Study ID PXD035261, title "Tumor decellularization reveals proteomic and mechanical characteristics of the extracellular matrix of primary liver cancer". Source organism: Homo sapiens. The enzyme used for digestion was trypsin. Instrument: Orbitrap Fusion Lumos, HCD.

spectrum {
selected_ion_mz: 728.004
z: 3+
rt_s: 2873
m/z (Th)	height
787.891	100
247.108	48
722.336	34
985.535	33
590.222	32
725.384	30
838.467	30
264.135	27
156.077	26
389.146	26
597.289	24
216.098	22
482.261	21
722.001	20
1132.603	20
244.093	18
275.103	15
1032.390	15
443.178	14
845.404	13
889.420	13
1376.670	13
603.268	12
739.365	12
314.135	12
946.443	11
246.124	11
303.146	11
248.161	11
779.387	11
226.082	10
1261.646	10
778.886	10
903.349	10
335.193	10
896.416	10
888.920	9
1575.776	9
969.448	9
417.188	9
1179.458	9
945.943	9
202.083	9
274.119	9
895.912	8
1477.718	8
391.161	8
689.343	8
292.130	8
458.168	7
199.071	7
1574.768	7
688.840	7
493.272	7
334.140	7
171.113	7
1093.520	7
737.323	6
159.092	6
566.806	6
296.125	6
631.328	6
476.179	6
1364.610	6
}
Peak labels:
y2	248.161
y3	335.193
y4	482.261
y5	597.289
y6	725.384
y7	838.467
y8	985.535
y8 2+	493.272
y9	1132.603
y9 2+	566.806
y10	1261.646
y10 2+	631.328
y11	1376.670
y11 2+	688.840
y12	1477.718
y12 2+	739.365
y13	1574.768
y13 2+	787.891
y14 2+	845.404
y15 2+	888.920
y16 2+	945.943
b2	292.130
y13-H2O 2+	778.886
b2-H2O	274.119
b2-NH3	275.103
b3-NH3	389.146
b4-NH3	476.179
b5-H2O	590.222
b8-H2O	903.349
b9-H2O	1032.390
b10-H2O	1179.458
a2	264.135
p-H2O 3+	722.001
p-NH3 3+	722.336
internal-NS	202.083
internal-DPT-H2O	296.125
internal-DPT	314.135
internal-PTDE	443.178
y11 2+ M+1	689.343
y13-H2O 2+ M+1	779.387
y15 2+ M+1	889.420
y16 2+ M+1	946.443
y13 M+1	1575.776
First choice: QYNSDPTDEFFLKDFSTK (0.99)
Formula: C99H140N22O34
Monoisotopic mass: 2180.9902 Da
Intensity explained: 73%
Bonds covered: 15 of 17
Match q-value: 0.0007
Species: Homo sapiens
Measured neutral mass: 2180.990 Da
Stretches of unproven order: Q1-Y2, T17-K18